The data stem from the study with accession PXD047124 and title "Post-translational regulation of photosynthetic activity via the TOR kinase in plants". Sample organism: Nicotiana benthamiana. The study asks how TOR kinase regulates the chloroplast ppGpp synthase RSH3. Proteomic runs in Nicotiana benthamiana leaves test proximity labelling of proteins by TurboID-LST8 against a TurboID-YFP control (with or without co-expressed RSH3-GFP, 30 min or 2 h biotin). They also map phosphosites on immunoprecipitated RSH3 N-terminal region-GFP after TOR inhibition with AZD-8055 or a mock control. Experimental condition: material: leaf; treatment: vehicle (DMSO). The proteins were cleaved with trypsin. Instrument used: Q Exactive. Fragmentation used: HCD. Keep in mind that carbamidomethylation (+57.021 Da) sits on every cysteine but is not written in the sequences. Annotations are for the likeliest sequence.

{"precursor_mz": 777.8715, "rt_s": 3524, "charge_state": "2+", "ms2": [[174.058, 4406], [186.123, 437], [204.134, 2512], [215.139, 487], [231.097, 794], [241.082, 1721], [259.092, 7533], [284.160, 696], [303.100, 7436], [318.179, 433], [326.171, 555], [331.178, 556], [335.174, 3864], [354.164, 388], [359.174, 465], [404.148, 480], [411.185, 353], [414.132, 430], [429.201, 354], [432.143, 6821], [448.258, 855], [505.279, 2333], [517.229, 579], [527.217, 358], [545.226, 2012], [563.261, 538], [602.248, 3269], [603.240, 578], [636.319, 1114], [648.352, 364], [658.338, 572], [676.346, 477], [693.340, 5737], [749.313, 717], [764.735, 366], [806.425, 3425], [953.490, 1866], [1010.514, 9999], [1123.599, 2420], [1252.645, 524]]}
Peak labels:
- 1010.514: y10
- 259.092: EE internal
- 303.100: b2
- 432.143: b3
- 693.340: y7
- 174.058: b1
- 335.174: y3
- 806.425: y8
- 602.248: b5
- 204.134: y2
- 1123.599: y11
- 505.279: y5
- 545.226: b4
- 953.490: y9
- 241.082: EE-18 internal
- 636.319: y6
- 448.258: y4
- 231.097: EE-28 internal
- 749.313: b6
- 517.229: a4
- 1252.645: y12
- 404.148: a3
- 359.174: LGMG internal
- 186.123: y2-18
- 318.179: IGF internal
- 414.132: b3-18
- 527.217: b4-18
Likeliest peptide: (+42.01)-MEEIGFLGMGIMGK [very high]
Intensity explained: 92% | Cleavages seen: 12 of 13 | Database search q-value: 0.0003 | Source protein: Glyoxylate/succinic semialdehyde reductase 1 (LOC107795700, A0A1S4AB88) | Precursor neutral mass: 1553.728 Da | Residues the ladder does not order: G13-K14